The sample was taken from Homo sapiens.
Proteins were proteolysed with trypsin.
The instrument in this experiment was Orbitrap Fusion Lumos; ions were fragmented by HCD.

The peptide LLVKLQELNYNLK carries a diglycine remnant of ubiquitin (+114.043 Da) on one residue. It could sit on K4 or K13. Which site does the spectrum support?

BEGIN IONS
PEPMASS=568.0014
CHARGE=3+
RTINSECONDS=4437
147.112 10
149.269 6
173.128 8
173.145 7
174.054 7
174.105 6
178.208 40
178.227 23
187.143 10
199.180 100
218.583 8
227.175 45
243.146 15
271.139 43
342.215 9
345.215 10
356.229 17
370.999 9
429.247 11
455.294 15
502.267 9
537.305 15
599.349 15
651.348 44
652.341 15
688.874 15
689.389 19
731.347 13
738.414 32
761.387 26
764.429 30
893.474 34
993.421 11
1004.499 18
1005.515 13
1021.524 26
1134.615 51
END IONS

K4 bears the modification, and the peptide is LLVK[+114.0429]LQELNYNLK. Checked against y6+ at 764.429, y7+ at 893.474 and y9+ at 1134.615: K4 fits, no fit for K13.

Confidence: almost certain, 99%
Annotated peaks: 199.18: a2+, 1134.62: y9+, 227.18: b2+, 651.35: y5+, 893.47: y7+, 738.41: y11++, 764.43: y6+, 1021.52: y8+, 1004.50: y8-NH3+, 356.23: y3-H2O+, 688.87: y10++, 455.29: int(LVK[+114.0429]), 537.31: y4+, 147.11: y1+, 342.22: int(VK[+114.0429]), 502.27: y8-H2O++